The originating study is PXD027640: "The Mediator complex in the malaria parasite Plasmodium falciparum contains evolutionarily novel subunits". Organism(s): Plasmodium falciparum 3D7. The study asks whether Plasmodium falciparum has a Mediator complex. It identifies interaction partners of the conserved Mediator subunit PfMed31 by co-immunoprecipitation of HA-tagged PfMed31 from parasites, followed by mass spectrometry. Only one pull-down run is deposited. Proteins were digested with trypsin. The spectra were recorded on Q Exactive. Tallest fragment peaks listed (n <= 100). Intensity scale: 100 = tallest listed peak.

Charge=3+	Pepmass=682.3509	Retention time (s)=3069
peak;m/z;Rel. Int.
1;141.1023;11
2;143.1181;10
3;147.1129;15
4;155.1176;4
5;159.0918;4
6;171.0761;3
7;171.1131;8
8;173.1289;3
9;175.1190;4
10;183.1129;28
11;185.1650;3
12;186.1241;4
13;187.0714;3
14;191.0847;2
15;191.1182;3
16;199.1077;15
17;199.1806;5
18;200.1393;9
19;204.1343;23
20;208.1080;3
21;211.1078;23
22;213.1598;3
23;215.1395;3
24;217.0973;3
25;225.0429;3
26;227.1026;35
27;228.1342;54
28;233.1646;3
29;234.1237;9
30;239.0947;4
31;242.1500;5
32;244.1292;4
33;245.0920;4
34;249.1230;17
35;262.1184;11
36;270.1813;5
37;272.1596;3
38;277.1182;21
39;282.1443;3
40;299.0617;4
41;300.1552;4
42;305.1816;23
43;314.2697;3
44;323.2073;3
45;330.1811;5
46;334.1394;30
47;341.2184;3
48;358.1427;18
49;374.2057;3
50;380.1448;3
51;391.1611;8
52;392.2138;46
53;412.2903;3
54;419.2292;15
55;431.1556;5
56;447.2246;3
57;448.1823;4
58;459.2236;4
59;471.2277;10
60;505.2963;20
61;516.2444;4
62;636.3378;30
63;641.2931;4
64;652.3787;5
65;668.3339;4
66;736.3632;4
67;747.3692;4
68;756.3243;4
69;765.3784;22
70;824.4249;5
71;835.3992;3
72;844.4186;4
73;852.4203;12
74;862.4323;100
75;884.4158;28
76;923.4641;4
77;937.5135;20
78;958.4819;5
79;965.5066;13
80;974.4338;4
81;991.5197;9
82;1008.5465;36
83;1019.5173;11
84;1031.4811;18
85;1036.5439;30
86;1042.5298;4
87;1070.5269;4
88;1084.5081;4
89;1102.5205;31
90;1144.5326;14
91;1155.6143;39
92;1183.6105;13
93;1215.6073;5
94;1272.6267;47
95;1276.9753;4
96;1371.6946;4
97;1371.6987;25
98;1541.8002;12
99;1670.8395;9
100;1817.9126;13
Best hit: no confident match
Precursor neutral mass: 2044.031 Da